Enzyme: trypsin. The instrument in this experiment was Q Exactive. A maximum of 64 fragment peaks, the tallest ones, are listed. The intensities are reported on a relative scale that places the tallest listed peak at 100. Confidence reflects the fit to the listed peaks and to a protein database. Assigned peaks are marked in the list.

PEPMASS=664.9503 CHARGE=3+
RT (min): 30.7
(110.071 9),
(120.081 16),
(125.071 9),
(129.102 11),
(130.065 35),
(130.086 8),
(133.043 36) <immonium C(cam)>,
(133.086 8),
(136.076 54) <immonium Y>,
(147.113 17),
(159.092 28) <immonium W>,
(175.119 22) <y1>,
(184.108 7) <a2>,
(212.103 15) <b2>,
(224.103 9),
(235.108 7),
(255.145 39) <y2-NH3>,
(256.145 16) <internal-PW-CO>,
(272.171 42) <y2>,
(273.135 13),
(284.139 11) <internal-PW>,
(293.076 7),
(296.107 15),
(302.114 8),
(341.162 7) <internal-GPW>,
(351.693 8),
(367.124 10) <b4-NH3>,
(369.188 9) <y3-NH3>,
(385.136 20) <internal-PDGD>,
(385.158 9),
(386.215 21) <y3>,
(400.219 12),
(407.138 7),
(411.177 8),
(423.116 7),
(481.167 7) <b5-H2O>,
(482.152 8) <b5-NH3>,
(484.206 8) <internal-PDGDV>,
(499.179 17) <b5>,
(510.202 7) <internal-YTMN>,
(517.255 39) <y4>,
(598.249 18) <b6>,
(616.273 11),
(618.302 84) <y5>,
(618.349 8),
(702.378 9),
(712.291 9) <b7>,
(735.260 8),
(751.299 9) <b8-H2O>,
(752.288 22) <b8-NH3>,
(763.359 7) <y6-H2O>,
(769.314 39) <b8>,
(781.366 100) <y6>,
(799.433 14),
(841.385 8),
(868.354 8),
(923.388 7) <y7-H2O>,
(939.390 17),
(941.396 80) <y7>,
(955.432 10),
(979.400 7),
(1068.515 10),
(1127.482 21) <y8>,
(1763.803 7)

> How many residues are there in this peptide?
Its length is 17 residues.

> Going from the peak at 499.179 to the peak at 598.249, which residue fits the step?
The distance between the peaks is 99.070, which fits the residue mass of valine (V), 99.068.

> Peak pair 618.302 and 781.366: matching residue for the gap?
The spacing comes out at 163.064. That corresponds to tyrosine (Y), residue mass 163.063.

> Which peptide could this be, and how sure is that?
NPDGDVNGPWC(cam)YTMNPR
Probability: 0.99